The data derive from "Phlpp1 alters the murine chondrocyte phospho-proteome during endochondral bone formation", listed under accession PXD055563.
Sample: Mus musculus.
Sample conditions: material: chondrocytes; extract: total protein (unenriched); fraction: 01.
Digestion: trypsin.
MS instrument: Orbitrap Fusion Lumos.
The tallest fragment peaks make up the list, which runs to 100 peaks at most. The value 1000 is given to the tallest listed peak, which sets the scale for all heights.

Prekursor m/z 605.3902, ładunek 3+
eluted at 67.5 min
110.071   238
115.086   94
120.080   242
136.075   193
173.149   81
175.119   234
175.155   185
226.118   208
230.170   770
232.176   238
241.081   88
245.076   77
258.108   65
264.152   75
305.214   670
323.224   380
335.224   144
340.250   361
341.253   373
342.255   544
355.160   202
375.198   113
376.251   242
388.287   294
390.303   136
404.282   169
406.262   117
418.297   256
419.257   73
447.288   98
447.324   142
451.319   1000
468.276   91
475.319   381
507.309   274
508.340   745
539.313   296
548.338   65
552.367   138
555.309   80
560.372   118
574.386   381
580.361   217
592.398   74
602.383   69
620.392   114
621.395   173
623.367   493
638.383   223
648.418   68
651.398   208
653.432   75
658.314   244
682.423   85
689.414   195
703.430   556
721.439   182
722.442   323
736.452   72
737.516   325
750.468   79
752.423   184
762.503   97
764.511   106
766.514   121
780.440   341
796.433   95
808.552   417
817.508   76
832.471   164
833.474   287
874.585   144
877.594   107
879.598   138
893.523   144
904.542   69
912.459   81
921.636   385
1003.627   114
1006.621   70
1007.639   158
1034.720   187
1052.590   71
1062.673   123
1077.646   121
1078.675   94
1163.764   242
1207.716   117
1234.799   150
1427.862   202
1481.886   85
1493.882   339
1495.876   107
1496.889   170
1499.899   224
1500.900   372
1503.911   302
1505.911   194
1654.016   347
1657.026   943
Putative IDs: {"[TMTpro]-K[TMTpro]ALIEAEK[TMTpro]": "very high"}
Mods: a TMTpro tag on the N-terminus, a TMTpro tag on K1 and a TMTpro tag on K8; Formula: C64[13C]21H147N13[15N]6O22; Calculated monoisotopic mass: 1813.1495 Da; Precursor error: -0.4 ppm; Bond coverage: 7 of 7; Species: Mus musculus
Peak labels: 451.319 [y_1], 305.214 [whole tag], 808.552 [b_2], 921.636 [b_3], 780.440 [y_4], 737.516 [b_1], 1163.764 [b_5], 580.361 [y_2], 651.398 [y_3], 1034.720 [b_4], 1234.799 [b_6], 893.523 [y_5], 1077.646 [y_7], 682.423 [b_7^2]